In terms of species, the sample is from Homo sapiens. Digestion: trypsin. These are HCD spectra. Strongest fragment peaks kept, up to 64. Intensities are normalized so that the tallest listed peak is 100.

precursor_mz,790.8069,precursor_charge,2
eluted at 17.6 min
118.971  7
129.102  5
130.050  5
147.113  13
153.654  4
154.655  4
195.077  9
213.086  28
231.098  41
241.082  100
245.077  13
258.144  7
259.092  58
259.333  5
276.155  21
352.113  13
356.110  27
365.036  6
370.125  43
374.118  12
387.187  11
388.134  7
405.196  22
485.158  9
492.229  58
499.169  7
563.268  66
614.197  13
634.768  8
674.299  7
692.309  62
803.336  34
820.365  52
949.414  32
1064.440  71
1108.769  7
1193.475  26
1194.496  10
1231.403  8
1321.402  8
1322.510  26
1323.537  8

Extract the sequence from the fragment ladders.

The precursor, m/z 790.8069 with charge state 2+, has neutral mass 1579.599 Da.

y ions: C-terminus first, starting mass water plus a proton (19.018):
y1 147.113: +128.095 = K
y2 276.155: +129.042 = E
y3 405.196: +129.041 = E
y4 492.229: +87.033 = S
y5 563.268: +71.039 = A
y6 692.309: +129.041 = E
y7 820.365: +128.056 = Q
y8 949.414: +129.049 = E
y9 1064.440: +115.026 = D
y10 1193.475: +129.035 = E
y11 1322.510: +129.035 = E
Interval from the last y ion to the full peptide (MH+): 258.10 = a gap consistent with E + E

The b series is read from the N-terminus and starts from a proton (1.007):
b2 259.092: +258.085 = a gap consistent with E + E
b3 388.134: +129.042 = E

Result: <gap 258.085>EEDEQEASEEK, incomplete where a mass is shown.

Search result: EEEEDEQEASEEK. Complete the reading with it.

Gap 258.085 -> EE (258.085)
Total: 1579.601 Da calculated, 1579.599 Da from the precursor.

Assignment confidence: 99%
Matched peaks:
- b2-H2O, 241.082
- y9, 1064.440
- y5, 563.268
- y6, 692.309
- b2, 259.092
- y4, 492.229
- y7, 820.365
- b3-H2O, 370.125
- a2, 231.098
- y7-NH3, 803.336
- y8, 949.414
- int. EED-H2O, 356.110
- y10, 1193.475
- y11, 1322.510
- y3, 405.196
- y2, 276.155
- b5-H2O, 614.197
- int. ED, 245.077
- y1, 147.113
- int. EED, 374.118
- y3-H2O, 387.187
- b3, 388.134
- y6-H2O, 674.299
- b4-H2O, 499.169
- y2-H2O, 258.144
- y1-H2O, 129.102